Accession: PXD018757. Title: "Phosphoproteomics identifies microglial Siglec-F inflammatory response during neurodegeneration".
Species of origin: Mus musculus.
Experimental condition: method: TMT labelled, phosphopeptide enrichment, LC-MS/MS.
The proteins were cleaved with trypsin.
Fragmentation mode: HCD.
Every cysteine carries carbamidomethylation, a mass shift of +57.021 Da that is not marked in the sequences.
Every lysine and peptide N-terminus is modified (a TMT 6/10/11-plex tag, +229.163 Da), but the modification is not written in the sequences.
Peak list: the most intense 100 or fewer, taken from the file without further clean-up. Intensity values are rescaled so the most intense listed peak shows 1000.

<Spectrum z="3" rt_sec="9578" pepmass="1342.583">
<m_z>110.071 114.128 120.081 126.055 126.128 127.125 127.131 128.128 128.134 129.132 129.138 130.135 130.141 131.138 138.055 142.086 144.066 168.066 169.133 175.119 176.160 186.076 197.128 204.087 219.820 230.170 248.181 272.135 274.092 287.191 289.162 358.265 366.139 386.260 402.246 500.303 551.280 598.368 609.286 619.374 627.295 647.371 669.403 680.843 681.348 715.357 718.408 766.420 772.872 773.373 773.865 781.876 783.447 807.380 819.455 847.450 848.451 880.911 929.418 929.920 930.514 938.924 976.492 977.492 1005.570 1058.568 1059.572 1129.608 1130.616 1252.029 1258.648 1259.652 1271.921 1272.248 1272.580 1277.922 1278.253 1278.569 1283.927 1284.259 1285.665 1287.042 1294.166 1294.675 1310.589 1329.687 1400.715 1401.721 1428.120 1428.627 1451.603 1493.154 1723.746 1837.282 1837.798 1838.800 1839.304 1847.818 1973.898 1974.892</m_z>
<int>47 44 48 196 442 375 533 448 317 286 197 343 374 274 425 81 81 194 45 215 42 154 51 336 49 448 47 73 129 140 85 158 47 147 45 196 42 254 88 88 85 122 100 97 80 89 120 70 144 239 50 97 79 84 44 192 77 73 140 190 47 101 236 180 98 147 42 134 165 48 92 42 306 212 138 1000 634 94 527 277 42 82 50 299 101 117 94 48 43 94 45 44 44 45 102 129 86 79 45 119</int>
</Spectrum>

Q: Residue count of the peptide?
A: Number of residues: 34.

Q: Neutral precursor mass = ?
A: Take the m/z, subtract 1.00728, multiply what remains by 3, and you get 4024.727 Da.

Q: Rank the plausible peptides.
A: GVNFAEEPMRS[+79.9663]DS[+79.9663]ENGEEEEAAEAGAFNAPVINR [high]

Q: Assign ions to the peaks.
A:
120.081	imm F
126.128	tag reporter
127.125	tag reporter
127.131	tag reporter
128.128	tag reporter
128.134	tag reporter
129.132	tag reporter
129.138	tag reporter
130.135	tag reporter
130.141	tag reporter
131.138	tag reporter
175.119	y1
230.170	intact tag
272.135	y2-NH3
287.191	b1
289.162	y2
358.265	a2
386.260	b2
402.246	y3
500.303	b3
598.368	y5
619.374	a4
647.371	b4
669.403	y6
680.843	b10(2+)
681.348	b10(2+) iso1
715.357	b11-H3PO4(2+)
718.408	b5
766.420	y7-NH3
772.872	b12-H3PO4(2+)
773.373	b12-H3PO4(2+) iso1
783.447	y7
819.455	a6
847.450	b6
848.451	b6 iso1
930.514	y8
976.492	b7
977.492	b7 iso1
1058.568	y10
1059.572	y10 iso1
1129.608	y11
1130.616	y11 iso1
1258.648	y12
1259.652	y12 iso1
1329.687	y13
1400.715	y14
1401.721	y14 iso1

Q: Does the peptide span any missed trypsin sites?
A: Count: 1. Location: after R10.

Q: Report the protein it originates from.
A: cAMP-dependent protein kinase type II-beta regulatory subunit (Prkar2b, P31324), residues 73 to 106.

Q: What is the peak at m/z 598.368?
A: Assignment for m/z 598.368: y5, i.e. the last 5 residues (PVINR), charge 1+.

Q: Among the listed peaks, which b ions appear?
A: b1, b2, b3, b4, b5, b6, b7 and b10.